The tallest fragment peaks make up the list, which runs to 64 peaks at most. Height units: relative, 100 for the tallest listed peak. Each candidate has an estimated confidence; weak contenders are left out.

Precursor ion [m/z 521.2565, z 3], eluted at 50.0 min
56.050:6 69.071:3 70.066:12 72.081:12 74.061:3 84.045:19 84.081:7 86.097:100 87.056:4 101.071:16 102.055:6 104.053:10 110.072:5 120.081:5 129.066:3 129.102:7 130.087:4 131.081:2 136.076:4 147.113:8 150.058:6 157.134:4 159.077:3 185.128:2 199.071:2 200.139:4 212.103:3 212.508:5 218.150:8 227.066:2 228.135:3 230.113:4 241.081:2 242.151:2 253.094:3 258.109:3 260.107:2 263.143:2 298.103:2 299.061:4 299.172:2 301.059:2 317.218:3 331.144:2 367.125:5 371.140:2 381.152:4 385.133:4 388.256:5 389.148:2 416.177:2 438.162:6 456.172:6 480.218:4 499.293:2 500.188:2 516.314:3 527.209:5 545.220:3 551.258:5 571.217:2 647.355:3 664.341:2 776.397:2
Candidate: EDASAAIQEMQAVAK [firm, 99%]
Chemical formula: C64H108N18O25S
Matched intensity: 73%
Cleavages seen: 8 of 14
Protein match: Serine--tRNA ligase (serS, A0A3F3H1T6)
Location: 67-81
Observed mass: 1560.748 Da
Residues whose order the peaks leave open: E1-A6, I7-Q8
What each peak is: immonium V at 72.081, y1^2+ at 74.061, immonium E-H2O at 84.045, immonium K-NH3 at 84.081, immonium L/I at 86.097, immonium Q at 101.071, a1 at 102.055, immonium M at 104.053, y1-H2O at 129.102, y1-NH3 at 130.087, int AS-CO at 131.081, y1 at 147.113, int AI-CO at 157.134, int AS at 159.077, int AI at 185.128, y2-H2O at 200.139, int ASA-H2O at 212.103, y2 at 218.150, b2-H2O at 227.066, int ASA at 230.113, int IQ at 242.151, int QE at 258.109, int MQ at 260.107, b3-H2O at 298.103, int QAV at 299.172, y3 at 317.218, int MQA at 331.144, int QEM-H2O at 371.140, b4-H2O at 385.133, y4 at 388.256, int QEM at 389.148, b5-H2O at 456.172, y5-NH3 at 499.293, y5 at 516.314, b6-H2O at 527.209, b6 at 545.220, y6 at 647.355, y7 at 776.397

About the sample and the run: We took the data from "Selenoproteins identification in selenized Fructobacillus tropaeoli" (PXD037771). The sample analysed here came from Fructobacillus tropaeoli. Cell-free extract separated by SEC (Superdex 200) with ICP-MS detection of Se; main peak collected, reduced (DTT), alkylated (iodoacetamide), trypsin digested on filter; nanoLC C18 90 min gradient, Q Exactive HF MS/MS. Sample conditions: strain: CRL 2034; material: cell-free extract; medium: MRSf; time: 24 h growth; extract: size-exclusion chromatography selenium peak fraction, trypsin digest. The peptides come from proteins digested with trypsin. Peptides were fragmented with HCD and the spectra were recorded on Q Exactive HF.